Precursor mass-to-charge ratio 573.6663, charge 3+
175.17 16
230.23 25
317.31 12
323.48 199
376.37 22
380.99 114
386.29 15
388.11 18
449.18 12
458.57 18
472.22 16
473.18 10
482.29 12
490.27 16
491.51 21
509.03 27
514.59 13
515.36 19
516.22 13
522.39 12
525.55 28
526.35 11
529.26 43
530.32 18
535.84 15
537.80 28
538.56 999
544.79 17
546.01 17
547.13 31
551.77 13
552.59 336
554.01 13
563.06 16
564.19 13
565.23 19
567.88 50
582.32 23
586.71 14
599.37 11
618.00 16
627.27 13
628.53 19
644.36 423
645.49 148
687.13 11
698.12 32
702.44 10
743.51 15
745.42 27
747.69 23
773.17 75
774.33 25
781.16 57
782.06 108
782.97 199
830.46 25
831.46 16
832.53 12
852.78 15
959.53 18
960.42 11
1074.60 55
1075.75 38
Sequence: (+229.16)-SLVDWEDIK(+229.16)R
Posterior probability: 99%
Other possibilities: n/a
Modifications: a TMT 6/10/11-plex tag on the N-terminus and a TMT 6/10/11-plex tag on K9
Precursor mass error: +0.1 ppm
Cleavages seen: 5 of 9
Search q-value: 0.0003
Measured neutral mass: 1717.977 Da
Matched peaks: 538.56: y6++, 644.36: b4, 323.48: y3++, 380.99: y4++, 773.17: b9++, 1074.60: b7, 567.88: precursor-H2O+++, 537.80: b7++, 830.46: b5, 831.46: b5 M+1

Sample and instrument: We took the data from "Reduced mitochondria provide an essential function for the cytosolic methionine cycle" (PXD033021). The sample under study is from Paratrimastix pyriformis. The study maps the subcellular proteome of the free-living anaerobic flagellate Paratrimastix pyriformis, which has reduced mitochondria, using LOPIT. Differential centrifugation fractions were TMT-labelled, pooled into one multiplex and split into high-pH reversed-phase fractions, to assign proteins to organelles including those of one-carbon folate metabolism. Digestion was done with trypsin. Instrument and fragmentation method: Orbitrap Fusion, CID. Fragment m/z values are accurate only to about 0.5.